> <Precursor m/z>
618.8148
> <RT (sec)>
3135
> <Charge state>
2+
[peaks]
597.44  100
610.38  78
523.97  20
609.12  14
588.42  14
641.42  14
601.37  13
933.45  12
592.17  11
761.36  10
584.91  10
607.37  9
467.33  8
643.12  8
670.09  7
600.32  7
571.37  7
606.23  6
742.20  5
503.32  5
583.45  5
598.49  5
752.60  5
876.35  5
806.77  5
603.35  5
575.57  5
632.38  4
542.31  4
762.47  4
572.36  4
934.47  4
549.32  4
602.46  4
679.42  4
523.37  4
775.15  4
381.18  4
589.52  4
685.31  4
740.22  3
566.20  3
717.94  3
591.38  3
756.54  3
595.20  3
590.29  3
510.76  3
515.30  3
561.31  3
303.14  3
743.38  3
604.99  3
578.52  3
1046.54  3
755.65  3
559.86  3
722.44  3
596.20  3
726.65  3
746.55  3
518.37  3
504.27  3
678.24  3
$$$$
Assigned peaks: 303.14 (y2), 503.32 (y4), 632.38 (y5), 761.36 (y6), 876.35 (y7), 933.45 (y8), 467.33 (y8^2), 1046.54 (y9), 523.97 (y9^2), 762.47 (y6 iso1)
Sequences that fit:
  (carb)-FLGDEETVRK [0.90]
Mods: carbamylation on the N-terminus | Calculated mass: 1235.6146 Da | Explained intensity: 15% | Bond coverage: 7 of 9 | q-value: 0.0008 | Precursor neutral mass: 1235.615 Da | Residues whose order the peaks leave open: T7-V8, R9-K10

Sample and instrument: Sample from Mus musculus. Experimental condition: strain: C57BL/6J; material: soleus muscle; treatment: hypergravity. Cleavage enzyme: trypsin. Instrument | LTQ Orbitrap Elite. The fragment scans are low resolution (about ±0.5 m/z).